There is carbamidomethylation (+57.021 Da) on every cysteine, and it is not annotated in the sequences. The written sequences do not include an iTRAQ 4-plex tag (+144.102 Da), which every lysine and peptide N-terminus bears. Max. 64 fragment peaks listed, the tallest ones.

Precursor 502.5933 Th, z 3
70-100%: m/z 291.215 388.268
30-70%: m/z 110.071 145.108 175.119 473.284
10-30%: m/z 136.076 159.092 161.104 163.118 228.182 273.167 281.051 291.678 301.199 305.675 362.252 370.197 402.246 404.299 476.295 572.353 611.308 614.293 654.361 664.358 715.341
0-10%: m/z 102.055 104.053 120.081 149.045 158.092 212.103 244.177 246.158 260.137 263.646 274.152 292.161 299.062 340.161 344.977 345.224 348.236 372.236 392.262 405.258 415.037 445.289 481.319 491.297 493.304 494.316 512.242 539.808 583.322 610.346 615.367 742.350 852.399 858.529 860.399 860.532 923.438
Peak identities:
175.12 → y1
614.29 → y4
715.34 → y5
852.40 → y6
923.44 → y7
244.18 → b1
158.09 → y1-NH3
212.10 → internal PGG
340.16 → internal PGGQ
102.06 → immonium E
110.07 → immonium H
120.08 → immonium F
136.08 → immonium Y
145.11 → intact tag
Candidate peptides: {"VPGGQAHTFYER": 0.98}
PTMs: only the fixed ones
Calculated mass: 1504.7545 Da
Bond coverage: 6 of 11
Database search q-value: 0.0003
Protein match: Adam6 protein (Adam6a, Q32NZ3)
Location: 281-292
Measured neutral mass: 1504.758 Da

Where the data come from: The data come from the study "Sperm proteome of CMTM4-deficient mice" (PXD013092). The material is from Mus musculus. The sample: material: sperm; itraq mix: Cmtm4 knockout and wild type. The peptides come from proteins digested with trypsin. The spectra were recorded on Q Exactive.